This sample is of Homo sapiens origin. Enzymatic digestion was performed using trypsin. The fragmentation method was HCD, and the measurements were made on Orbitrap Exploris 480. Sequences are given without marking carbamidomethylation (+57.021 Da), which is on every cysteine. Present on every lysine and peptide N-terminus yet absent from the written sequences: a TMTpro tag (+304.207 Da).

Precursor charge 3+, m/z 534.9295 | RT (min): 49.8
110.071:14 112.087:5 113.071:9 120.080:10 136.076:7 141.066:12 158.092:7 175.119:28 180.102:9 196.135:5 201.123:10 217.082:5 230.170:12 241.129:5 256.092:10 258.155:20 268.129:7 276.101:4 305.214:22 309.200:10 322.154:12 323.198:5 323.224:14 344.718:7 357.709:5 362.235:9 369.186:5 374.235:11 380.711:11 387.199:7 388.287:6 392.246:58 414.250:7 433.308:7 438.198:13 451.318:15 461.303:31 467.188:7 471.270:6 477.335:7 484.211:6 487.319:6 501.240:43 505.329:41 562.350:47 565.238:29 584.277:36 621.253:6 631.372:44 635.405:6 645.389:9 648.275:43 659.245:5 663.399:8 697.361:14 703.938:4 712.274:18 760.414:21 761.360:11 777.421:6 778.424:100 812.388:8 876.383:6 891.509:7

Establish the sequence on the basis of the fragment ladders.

The precursor at m/z 534.9295, charge 3+, has a neutral mass of 1601.767 Da.

y ions in order from the C-terminus, measured from water plus a proton (19.018):
y1 175.119: +156.101 = R
y2 322.154: +147.035 = M(+15.99)
y4 565.238: +243.084 = a gap consistent with D + Q, or E + N, or G + W
y5 712.274: +147.036 = M(+15.99)
Last y -> MH+ (whole peptide): 890.50 = a stretch that the mass alone does not identify

b ions, from the N-terminus, starting at a proton (1.007):
b1 392.246: +391.239 = S with the terminal +304.21
b2 505.329: +113.083 = L/I
b3 562.350: +57.021 = G
b4 663.399: +101.049 = T
b5 778.424: +115.025 = D
b6 891.509: +113.085 = L/I

These singly charged ions give only part of the sequence: SLGTDLM[Oxidation][243.084]M[Oxidation]R. Read L as L or I.

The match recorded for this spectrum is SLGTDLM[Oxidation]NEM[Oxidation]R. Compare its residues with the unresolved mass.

243.084: NE, 243.086 by calculation
Peptide mass: 1601.771 Da (calculated).

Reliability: 0.99
Explained peaks:
175.119 y1+
322.154 y2+
565.238 y4+
712.274 y5+
392.246 b1+
505.329 b2+
562.350 b3+
663.399 b4+
778.424 b5+
891.509 b6+
158.092 y1-NH3+
258.155 y2-CH4SO+
387.199 y3-CH4SO+
501.240 y4-CH4SO+
648.275 y5-CH4SO+
761.360 y6-CH4SO+
876.383 y7-CH4SO+
487.319 b2-H2O+
645.389 b4-H2O+
760.414 b5-H2O+
477.335 a2+
635.405 a4+
217.082 TD internal
112.087 immonium R-NH3
305.214 intact tag